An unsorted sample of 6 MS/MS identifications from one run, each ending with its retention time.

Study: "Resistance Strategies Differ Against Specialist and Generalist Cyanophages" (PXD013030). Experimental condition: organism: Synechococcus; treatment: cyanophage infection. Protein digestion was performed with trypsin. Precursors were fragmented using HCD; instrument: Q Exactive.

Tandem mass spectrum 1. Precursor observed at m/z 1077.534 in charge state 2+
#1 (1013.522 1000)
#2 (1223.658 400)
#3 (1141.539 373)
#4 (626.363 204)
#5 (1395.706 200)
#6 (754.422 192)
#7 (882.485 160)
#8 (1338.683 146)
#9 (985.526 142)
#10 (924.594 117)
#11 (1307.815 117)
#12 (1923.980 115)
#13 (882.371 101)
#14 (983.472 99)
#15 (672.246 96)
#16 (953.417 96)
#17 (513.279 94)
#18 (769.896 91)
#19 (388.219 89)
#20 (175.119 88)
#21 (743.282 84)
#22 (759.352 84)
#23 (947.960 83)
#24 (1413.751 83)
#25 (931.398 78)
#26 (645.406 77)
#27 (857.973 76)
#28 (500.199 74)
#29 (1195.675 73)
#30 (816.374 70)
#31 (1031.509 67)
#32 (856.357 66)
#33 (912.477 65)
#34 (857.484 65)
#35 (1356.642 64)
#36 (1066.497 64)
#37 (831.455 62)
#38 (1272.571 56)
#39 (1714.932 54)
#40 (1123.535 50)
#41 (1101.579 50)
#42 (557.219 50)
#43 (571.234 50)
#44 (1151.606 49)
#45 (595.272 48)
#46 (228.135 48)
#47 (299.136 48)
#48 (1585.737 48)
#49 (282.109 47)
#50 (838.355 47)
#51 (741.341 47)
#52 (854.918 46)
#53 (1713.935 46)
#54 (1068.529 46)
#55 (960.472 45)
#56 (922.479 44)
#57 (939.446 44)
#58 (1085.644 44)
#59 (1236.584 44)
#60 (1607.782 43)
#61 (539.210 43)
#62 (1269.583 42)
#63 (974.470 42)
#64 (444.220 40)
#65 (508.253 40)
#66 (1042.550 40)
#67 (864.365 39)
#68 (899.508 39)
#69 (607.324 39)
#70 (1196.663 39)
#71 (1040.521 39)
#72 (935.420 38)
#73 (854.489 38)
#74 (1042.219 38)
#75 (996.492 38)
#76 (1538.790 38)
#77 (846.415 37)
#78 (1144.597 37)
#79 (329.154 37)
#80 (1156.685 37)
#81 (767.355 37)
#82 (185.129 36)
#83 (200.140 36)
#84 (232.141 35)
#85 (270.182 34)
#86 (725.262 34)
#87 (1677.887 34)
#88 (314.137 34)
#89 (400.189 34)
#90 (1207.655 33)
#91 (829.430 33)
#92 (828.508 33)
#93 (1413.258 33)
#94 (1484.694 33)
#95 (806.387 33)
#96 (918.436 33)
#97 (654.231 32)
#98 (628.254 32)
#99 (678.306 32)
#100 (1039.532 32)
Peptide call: RGDALLQQMPIN(deam)GPDTADALG (confident, 99%)
Peak labels: 185.13 internal-AL | 314.14 internal-PDT | 329.15 b3 | 500.20 internal-PDTAD | 513.28 b5 | 571.23 internal-PDTADA | 595.27 internal-PIN(deam)GPD | 626.36 b6 | 741.34 y8-H2O | 754.42 b7 | 759.35 y8 | 816.37 y9 | 846.42 b16-NH3(2+) | 854.49 a8 | 854.92 b16(2+) | 882.49 b8 | 931.40 y10 | 939.45 b18-NH3(2+) | 947.96 b18(2+) | 974.47 b19-H2O(2+) | 983.47 b19(2+) | 985.53 a9 | 996.49 b9-NH3 | 1013.52 b9 | 1031.51 b20-NH3(2+) | 1068.53 precursor-H2O(2+) | 1123.54 y12-H2O | 1141.54 y12 | 1223.66 b11 | 1272.57 y13 | 1338.68 b12 | 1395.71 b13 | 1607.78 b15
Elution time: 176.5 minutes

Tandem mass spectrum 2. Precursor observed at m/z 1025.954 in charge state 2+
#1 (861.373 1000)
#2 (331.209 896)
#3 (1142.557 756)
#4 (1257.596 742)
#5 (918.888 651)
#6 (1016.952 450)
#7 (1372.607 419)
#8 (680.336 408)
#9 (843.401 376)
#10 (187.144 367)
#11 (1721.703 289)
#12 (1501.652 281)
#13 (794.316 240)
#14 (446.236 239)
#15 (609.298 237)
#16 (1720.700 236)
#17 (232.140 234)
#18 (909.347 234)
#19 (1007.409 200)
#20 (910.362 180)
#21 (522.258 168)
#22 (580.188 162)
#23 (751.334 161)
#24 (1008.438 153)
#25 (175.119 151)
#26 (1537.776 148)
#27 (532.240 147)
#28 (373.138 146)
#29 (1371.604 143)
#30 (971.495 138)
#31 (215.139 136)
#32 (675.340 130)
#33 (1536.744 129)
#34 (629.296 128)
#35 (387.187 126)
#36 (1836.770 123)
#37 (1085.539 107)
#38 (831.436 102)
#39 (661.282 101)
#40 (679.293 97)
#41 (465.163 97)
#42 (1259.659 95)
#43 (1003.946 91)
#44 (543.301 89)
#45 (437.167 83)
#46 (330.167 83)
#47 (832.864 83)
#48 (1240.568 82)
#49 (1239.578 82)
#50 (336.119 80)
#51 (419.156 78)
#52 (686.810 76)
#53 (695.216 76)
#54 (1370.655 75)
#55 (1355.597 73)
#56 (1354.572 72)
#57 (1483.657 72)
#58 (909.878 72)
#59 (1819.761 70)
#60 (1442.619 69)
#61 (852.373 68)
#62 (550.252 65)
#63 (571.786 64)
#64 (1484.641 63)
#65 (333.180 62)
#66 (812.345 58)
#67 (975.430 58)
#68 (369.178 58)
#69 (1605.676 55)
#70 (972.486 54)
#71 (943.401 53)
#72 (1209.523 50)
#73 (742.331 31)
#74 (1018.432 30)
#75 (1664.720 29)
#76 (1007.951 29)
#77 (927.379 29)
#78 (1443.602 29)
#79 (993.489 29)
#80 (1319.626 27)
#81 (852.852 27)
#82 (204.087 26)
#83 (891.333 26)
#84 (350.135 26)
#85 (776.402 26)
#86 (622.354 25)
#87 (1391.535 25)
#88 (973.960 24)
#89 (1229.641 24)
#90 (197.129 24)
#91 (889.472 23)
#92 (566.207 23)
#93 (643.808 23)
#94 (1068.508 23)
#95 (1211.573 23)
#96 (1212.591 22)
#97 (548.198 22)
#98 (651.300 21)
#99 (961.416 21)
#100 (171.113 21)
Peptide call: TIDGYEDN(deam)GNKYAYDVGR (confident, 99%)
Peak labels: 175.12 y1 | 187.14 a2 | 197.13 b2-H2O | 215.14 b2 | 232.14 y2 | 330.17 b3 | 331.21 y3 | 336.12 internal-DGY | 350.14 internal-GYE | 369.18 b4-H2O | 387.19 b4 | 446.24 y4 | 465.16 internal-DGYE | 522.26 a5 | 532.24 b5-H2O | 550.25 b5 | 571.79 y10(2+) | 609.30 y5 | 629.30 y11(2+) | 651.30 a6 | 661.28 b6-H2O | 679.29 b6 | 680.34 y6 | 686.81 y12(2+) | 742.33 y13-H2O(2+) | 751.33 y13(2+) | 794.32 b7 | 832.86 y14(2+) | 843.40 y7 | 852.37 y15-H2O(2+) | 861.37 y15(2+) | 891.33 b8-H2O | 909.35 b8 | 909.88 y16-H2O(2+) | 918.89 y16(2+) | 971.50 y8 | 975.43 y17(2+) | 1016.95 precursor-H2O(2+) | 1068.51 y9-NH3 | 1085.54 y9 | 1142.56 y10 | 1239.58 y11-H2O | 1240.57 y11-NH3 | 1257.60 y11 | 1355.60 y12-NH3 | 1372.61 y12 | 1442.62 b13 | 1483.66 y13-H2O | 1484.64 y13-NH3 | 1501.65 y13 | 1605.68 b14 | 1664.72 y14 | 1720.70 b15 | 1721.70 b15 M+1 | 1819.76 b16 | 1836.77 y16
Elution time: 119.1 minutes

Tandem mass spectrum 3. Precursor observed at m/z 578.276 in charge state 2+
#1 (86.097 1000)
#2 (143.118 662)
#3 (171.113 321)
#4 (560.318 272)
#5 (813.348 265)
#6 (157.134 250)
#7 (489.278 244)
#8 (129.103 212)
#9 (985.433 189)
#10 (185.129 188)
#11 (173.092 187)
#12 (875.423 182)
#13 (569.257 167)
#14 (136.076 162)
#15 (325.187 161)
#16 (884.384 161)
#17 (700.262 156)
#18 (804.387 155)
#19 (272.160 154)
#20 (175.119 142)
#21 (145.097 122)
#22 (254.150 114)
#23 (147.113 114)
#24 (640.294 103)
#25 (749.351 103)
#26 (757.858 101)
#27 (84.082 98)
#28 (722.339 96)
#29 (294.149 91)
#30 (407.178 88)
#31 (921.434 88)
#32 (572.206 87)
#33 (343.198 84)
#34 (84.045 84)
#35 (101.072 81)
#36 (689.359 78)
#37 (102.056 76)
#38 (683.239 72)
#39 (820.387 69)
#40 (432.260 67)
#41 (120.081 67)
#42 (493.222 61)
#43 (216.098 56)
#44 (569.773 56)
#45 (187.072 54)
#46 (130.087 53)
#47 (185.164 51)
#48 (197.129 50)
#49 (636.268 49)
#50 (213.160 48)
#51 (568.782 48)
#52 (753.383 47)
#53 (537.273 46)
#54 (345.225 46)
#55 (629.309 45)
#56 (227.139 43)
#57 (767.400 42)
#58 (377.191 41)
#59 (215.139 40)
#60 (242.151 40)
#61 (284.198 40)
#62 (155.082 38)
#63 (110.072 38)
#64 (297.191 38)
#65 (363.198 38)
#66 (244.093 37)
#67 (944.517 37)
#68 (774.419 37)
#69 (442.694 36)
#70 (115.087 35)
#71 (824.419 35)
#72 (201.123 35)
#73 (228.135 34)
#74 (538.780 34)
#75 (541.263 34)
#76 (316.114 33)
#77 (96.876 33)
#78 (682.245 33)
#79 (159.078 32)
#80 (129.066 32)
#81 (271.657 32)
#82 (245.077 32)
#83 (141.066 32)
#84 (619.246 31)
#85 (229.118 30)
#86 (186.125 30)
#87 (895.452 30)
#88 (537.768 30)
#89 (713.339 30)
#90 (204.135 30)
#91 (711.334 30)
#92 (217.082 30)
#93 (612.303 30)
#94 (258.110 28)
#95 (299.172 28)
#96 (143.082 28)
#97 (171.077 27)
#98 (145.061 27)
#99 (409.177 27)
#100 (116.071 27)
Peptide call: GITALQM(diox)DM(ox)K (fairly confident, 90%)
Peak labels: 84.05 immonium Q-NH3 | 84.08 immonium K-NH3 | 86.10 immonium L/I | 101.07 immonium Q | 129.10 y1-H2O | 130.09 y1-NH3 | 143.12 a2 | 145.10 internal-TA-CO | 147.11 y1 | 155.08 internal-TA-H2O | 157.13 internal-AL-CO | 171.11 b2 | 173.09 internal-TA | 185.13 internal-AL | 197.13 internal-IT-H2O | 215.14 internal-IT | 242.15 internal-LQ | 254.15 b3-H2O | 272.16 b3 | 294.15 y2 | 325.19 b4-H2O | 343.20 b4 | 407.18 y6(2+) | 409.18 y3 | 442.69 y7(2+) | 493.22 y8(2+) | 572.21 y4 | 636.27 y5-CH4SO | 683.24 y5-NH3 | 700.26 y5 | 749.35 y6-CH4SO | 813.35 y6 | 820.39 y7-CH4SO | 884.38 y7 | 921.43 y8-CH4SO | 985.43 y8
Elution time: 83.1 minutes

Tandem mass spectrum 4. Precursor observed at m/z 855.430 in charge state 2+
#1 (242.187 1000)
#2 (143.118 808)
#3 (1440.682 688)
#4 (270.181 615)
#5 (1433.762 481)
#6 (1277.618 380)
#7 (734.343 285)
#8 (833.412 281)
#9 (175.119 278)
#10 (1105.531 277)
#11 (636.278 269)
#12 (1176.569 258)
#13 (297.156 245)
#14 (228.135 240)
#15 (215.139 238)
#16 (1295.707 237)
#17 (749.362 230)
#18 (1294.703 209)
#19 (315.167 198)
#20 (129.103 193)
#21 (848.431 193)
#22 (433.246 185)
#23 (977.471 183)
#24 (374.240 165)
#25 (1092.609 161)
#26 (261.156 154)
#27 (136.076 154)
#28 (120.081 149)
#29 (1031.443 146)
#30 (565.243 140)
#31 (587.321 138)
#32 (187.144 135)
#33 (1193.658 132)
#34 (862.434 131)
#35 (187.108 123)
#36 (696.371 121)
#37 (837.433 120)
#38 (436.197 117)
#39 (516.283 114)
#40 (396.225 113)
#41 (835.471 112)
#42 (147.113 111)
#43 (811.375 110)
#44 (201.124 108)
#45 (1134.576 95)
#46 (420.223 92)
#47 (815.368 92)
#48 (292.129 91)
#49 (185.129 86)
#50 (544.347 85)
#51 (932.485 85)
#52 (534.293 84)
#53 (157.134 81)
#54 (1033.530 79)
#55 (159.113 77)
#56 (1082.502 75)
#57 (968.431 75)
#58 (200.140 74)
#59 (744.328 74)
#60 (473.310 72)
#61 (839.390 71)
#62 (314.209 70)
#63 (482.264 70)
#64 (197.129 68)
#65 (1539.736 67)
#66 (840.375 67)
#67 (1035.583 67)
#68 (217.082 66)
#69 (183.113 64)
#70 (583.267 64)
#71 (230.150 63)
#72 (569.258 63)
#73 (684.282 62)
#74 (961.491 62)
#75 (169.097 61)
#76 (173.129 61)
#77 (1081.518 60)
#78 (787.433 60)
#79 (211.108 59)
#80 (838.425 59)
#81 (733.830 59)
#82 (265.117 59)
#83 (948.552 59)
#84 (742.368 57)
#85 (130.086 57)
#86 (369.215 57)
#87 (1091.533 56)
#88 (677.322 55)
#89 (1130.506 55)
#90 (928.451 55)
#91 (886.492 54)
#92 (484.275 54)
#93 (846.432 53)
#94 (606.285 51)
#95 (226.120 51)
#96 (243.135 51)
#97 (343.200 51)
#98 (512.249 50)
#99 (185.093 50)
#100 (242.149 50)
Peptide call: (cam)-IVYTAQEVLAETC(cam)R (fairly confident, 85%)
Peak labels: 136.08 immonium Y | 143.12 a1 | 157.13 internal-LA-CO | 175.12 y1 | 185.13 internal-LA | 242.19 a2 | 265.12 internal-YT | 270.18 b2 | 433.25 b3 | 436.20 y3 | 516.28 b4-H2O | 534.29 b4 | 565.24 y4 | 587.32 b5-H2O | 636.28 y5 | 749.36 y6 | 846.43 precursor-H2O(2+) | 848.43 y7 | 862.43 b7 | 977.47 y8 | 1105.53 y9 | 1176.57 y10 | 1277.62 y11 | 1440.68 y12 | 1539.74 y13
Elution time: 160.1 minutes

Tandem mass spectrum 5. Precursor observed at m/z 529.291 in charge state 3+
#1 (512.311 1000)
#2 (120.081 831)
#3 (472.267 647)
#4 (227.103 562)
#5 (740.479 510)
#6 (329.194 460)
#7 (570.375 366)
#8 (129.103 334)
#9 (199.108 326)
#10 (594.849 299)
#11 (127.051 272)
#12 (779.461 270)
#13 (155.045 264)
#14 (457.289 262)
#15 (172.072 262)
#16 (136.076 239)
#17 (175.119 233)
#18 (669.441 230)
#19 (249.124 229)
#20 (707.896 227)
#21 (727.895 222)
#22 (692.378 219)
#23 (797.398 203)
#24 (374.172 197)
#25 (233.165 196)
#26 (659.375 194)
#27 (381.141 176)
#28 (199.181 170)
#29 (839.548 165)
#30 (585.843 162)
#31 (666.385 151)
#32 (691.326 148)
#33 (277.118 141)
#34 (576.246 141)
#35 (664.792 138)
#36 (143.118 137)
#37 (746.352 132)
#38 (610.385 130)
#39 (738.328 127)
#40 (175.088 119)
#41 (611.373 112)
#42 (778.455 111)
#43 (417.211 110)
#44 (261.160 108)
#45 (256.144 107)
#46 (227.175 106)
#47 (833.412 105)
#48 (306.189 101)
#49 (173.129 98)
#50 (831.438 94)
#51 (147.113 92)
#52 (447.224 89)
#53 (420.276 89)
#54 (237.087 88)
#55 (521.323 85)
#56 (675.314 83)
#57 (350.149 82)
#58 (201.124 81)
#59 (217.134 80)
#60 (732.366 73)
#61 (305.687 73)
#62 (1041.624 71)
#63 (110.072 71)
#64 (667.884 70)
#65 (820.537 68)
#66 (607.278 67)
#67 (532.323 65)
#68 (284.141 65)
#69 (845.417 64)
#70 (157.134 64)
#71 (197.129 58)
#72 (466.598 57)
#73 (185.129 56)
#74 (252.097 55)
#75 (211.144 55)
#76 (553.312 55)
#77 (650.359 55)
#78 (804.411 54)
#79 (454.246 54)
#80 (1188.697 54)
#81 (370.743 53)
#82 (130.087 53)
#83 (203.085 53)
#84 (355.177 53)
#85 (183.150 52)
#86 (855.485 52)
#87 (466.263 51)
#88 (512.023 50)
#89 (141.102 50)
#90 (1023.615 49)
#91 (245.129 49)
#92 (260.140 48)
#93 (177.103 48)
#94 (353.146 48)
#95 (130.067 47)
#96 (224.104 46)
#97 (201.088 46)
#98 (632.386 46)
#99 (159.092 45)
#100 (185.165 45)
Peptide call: GNPEFW(ox)VAVIKPGR (fairly confident, 90%)
Peak labels: 120.08 immonium F | 155.05 b2-NH3 | 159.09 immonium W | 172.07 b2 | 175.12 y1 | 252.10 b3-NH3 | 329.19 y3 | 370.74 y7(2+) | 374.17 internal-PEF | 381.14 b4-NH3 | 420.28 y8(2+) | 457.29 y4 | 472.27 y12(3+) | 570.38 y5 | 576.25 internal-PEFW(ox) | 594.85 y10(2+) | 650.36 y11-H2O(2+) | 659.38 y11(2+) | 669.44 y6 | 675.31 internal-PEFW(ox)V | 707.90 y12(2+) | 740.48 y7 | 746.35 internal-PEFW(ox)VA | 839.55 y8 | 1041.62 y9 | 1188.70 y10
Elution time: 153.4 minutes

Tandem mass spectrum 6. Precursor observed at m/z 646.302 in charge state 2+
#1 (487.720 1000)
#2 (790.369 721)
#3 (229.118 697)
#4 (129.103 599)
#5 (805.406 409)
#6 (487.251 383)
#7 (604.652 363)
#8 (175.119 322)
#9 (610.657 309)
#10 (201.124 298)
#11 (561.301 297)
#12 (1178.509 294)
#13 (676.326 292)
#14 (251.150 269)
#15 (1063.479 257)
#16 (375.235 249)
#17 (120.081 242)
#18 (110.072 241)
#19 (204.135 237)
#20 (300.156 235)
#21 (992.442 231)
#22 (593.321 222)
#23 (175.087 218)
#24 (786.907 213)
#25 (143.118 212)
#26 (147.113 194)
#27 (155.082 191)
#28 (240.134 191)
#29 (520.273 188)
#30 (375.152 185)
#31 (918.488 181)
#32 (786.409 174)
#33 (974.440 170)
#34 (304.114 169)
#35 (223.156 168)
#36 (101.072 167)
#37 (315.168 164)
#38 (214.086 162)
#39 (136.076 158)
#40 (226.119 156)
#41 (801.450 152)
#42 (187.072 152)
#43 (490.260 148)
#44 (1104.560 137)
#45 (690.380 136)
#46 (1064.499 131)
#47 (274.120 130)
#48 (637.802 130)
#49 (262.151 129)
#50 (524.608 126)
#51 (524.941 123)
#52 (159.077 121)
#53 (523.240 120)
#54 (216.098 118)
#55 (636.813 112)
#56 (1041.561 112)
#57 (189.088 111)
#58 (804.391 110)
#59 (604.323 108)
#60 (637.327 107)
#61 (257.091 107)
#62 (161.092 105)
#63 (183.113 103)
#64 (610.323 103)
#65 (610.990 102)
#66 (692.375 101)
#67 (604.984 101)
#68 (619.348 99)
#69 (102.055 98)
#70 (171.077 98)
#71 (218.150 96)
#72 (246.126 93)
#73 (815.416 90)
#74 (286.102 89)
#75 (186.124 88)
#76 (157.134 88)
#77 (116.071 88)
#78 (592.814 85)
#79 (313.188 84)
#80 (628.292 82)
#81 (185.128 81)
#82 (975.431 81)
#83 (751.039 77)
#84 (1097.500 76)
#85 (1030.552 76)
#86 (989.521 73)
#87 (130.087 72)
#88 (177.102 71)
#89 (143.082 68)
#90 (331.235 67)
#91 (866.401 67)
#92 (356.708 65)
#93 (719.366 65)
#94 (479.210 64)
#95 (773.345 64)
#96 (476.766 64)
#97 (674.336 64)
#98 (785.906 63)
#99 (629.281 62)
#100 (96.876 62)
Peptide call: IDAW(ox)NDADLSR (fairly confident, 90%)
Peak labels: 175.12 y1 | 201.12 a2 | 229.12 b2 | 262.15 y2 | 300.16 b3 | 375.24 y3 | 487.72 y8-H2O(2+) | 490.26 y4 | 523.24 y9-H2O(2+) | 561.30 y5 | 676.33 y6 | 773.35 y7-NH3 | 790.37 y7 | 974.44 y8-H2O | 992.44 y8 | 1063.48 y9 | 1178.51 y10
Elution time: 89.6 minutes